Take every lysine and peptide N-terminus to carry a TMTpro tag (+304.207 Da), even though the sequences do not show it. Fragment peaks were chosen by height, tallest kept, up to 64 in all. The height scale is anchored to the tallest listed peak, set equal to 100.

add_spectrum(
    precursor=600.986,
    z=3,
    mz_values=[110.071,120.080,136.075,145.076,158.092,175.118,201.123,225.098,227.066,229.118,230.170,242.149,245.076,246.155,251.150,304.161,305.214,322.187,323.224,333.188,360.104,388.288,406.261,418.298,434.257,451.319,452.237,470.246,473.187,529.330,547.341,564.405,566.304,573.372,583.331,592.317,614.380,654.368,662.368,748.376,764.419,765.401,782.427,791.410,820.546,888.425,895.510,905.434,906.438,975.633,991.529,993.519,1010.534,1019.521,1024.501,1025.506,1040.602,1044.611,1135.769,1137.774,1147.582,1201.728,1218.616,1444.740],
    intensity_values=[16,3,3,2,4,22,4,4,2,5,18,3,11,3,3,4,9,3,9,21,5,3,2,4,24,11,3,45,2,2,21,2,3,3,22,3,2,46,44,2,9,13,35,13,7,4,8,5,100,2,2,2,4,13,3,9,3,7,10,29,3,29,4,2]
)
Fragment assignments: Imm-H (110.071); y1-NH3 (158.092); y1 (175.118); int LD-CO (201.123); int HS (225.098); int DE-H2O (227.066); int LD (229.118); int IQ (242.149); int DE (245.076); y2 (246.155); int IH (251.150); whole tag (305.214); int AIH (322.187); y3 (333.188); int DED (360.104); a1 (406.261); b1 (434.257); y4-H2O (452.237); y4 (470.246); int LDED (473.187); b2-H2O (529.330); b2 (547.341); y5-NH3 (566.304); y5 (583.331); y6 (654.368); b3 (662.368); y7-H2O (764.419); y7-NH3 (765.401); y7 (782.427); b4 (791.410); b5-H2O (888.425); y8 (895.510); b5 (906.438); a6 (991.529); y9-NH3 (993.519); y9 (1010.534); b6 (1019.521); b7 (1147.582); b8 (1218.616)
Possible identities:
1. ELDEDIQAIHSAR (99%)
Modified residues: only the fixed ones | Share of listed intensity explained: 75% | Organism: Mus musculus | Stretches of unproven order: none

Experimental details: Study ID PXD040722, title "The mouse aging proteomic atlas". Biological source: Mus musculus. Digestion enzyme: trypsin. Mass spectrometer used: Orbitrap Fusion Lumos.